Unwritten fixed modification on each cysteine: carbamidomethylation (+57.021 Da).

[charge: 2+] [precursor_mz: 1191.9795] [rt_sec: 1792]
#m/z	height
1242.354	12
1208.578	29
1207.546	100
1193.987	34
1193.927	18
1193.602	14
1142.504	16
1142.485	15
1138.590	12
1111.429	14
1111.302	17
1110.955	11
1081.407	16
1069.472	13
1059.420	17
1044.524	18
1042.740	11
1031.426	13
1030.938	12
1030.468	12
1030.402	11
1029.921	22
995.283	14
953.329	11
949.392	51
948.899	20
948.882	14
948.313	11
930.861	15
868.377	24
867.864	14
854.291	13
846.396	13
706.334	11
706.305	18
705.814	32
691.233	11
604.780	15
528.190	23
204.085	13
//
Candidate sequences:
1. SQM(ox)WTITGEYCCSCAPPYR [0.60]
Neutral mass: 2381.944 Da
Assigned peaks:
b7-H2O	846.40

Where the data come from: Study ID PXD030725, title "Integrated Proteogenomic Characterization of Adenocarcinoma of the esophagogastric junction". The sample under study is from Homo sapiens. Experimental condition: material: esophagogastric junction tissue. Protein digestion was performed with trypsin. Measurements were performed with autoflex as the instrument.